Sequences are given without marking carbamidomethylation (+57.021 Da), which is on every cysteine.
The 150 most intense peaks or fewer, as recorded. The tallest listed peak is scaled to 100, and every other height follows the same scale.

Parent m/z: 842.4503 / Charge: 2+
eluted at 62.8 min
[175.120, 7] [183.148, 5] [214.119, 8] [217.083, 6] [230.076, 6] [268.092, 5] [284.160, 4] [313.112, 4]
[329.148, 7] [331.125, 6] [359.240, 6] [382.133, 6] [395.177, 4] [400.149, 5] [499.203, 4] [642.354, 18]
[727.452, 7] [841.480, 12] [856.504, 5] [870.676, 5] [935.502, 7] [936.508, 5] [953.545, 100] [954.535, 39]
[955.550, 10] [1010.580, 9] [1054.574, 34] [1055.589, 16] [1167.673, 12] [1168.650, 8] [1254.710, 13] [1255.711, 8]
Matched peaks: [(175.120, "y1"), (214.119, "b2"), (217.083, "internal-DT"), (230.076, "internal-ND"), (313.112, "internal-NDT-H2O"), (329.148, "b3"), (331.125, "internal-NDT"), (359.240, "y3"), (642.354, "y6"), (856.504, "y8"), (953.545, "y9"), (1054.574, "y10"), (1167.673, "y11"), (1254.710, "y12"), (1255.711, "y12 isotope")]
Proposed peptide: VNDTSLTPTLGPELAR
Certainty: 99%
Modifications: none
Formula: C72H122N20O26
Theoretical neutral mass: 1682.8839 Da
Mass error: +1.3 ppm
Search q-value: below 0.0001
Protein's organism: Streptococcus pneumoniae
Measured neutral mass: 1682.886 Da

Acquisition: The sample was sourced from Streptococcus pneumoniae TIGR4. Experimental condition: strain: TIGR4; material: purified 70S ribosome; extract: in-gel trypsin digest, three gel slices. Digestion was done with trypsin. Instrument for these spectra: Q Exactive HF.